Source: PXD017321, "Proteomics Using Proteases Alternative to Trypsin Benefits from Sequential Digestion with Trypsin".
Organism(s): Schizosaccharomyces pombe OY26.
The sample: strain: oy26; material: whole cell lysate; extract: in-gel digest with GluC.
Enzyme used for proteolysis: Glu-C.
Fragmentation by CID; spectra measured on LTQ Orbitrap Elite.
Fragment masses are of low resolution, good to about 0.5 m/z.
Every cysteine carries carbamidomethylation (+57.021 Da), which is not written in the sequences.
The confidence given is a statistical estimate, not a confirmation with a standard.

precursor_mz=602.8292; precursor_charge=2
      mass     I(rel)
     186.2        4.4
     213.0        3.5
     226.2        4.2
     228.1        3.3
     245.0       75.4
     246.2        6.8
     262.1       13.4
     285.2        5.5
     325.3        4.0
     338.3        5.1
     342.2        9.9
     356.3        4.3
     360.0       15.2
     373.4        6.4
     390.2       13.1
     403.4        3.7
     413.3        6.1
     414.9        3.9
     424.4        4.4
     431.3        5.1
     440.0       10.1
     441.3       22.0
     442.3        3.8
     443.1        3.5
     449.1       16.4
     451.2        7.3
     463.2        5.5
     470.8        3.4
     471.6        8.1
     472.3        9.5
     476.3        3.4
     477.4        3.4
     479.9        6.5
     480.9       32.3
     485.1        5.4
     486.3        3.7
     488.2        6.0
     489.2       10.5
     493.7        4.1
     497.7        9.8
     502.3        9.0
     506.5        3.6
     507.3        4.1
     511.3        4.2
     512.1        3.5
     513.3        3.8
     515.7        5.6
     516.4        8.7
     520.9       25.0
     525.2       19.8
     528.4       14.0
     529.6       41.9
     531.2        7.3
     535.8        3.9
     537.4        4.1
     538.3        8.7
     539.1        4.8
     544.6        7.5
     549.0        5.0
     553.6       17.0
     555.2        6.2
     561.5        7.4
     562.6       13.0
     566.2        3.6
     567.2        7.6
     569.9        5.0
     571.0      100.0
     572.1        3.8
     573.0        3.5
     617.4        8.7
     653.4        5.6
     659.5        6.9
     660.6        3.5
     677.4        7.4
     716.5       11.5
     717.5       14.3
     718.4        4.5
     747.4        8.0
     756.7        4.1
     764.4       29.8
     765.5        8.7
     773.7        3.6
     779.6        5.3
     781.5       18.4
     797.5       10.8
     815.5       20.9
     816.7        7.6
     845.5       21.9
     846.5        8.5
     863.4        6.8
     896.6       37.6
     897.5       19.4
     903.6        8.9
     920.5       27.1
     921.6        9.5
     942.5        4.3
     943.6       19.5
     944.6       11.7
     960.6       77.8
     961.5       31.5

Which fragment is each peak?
{"y2": 262.1, "b3": 285.2, "b4-17": 325.3, "b4": 342.2, "y3": 390.2, "a5": 413.3, "b5": 441.3, "b5+i": 442.3, "y4-17 or b10^2": 472.3, "y4": 489.2, "b6-17": 511.3, "b6": 528.4, "b11^2": 529.6, "y11^2": 553.6, "y6-18": 659.5, "y6-18+i": 660.6, "y6": 677.4, "b8": 716.5, "y7-17": 747.4, "y7": 764.4, "y7+i": 765.5, "b9-18": 797.5, "b9": 815.5, "b9+i": 816.7, "y8-18": 845.5, "y8-18+i": 846.5, "y8": 863.4, "y9": 920.5, "y9+i": 921.6, "b10": 943.6, "b10+i": 944.6}

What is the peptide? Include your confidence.
VGKGVSSTVKNE (prob. 99%)

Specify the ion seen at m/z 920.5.
The signal at m/z 920.5 is annotated y9: the last 9 residues (GVSSTVKNE), charge 1+.

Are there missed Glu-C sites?
It has none.